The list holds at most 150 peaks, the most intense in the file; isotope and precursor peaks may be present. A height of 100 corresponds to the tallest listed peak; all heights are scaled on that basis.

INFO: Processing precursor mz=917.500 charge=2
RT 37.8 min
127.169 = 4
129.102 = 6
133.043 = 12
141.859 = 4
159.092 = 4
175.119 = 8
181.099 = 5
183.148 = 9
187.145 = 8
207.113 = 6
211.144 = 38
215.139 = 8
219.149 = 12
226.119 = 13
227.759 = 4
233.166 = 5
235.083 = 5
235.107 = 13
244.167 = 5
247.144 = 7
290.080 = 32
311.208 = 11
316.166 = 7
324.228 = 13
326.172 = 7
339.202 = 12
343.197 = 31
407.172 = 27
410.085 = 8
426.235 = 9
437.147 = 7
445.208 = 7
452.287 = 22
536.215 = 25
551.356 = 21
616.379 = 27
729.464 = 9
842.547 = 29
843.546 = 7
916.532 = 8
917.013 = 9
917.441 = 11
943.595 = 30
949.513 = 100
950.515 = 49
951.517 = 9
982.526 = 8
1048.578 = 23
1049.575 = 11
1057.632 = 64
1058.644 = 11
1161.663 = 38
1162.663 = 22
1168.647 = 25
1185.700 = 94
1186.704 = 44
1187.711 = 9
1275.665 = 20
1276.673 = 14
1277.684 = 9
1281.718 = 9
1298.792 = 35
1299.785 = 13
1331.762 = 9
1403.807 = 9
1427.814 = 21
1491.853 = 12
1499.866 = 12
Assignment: VFC(+57.02)EIQNTLINTLIR (0.99)
Modified residues: carbamidomethylation on C3
Elemental formula: C81H136N22O24S
Matched intensity: 46%
Ions assigned: [(175.12, "y1"), (616.38, "y5"), (729.46, "y6"), (842.55, "y7"), (943.60, "y8"), (1057.63, "y9"), (1185.70, "y10"), (1298.79, "y11"), (1427.81, "y12"), (247.14, "b2"), (407.17, "b3"), (536.22, "b4"), (1168.65, "y10-NH3"), (219.15, "a2"), (187.15, "internal-TL-CO"), (215.14, "internal-TL"), (290.08, "internal-C(+57.02)E"), (437.15, "internal-FC(+57.02)E"), (133.04, "C(cam) immonium"), (843.55, "y7 13C"), (1058.64, "y9 13C"), (1186.70, "y10 13C"), (1187.71, "y10 13C2"), (1299.79, "y11 13C")]

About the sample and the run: Sample source (organism): Homo sapiens. Sample conditions: run type: fraction series; strain: Hep3B; material: cells; health: hepatocellular carcinoma; method: Q Exactive, data-dependent LC-MS/MS; fraction: fraction 22. The spectra were recorded with HCD fragmentation.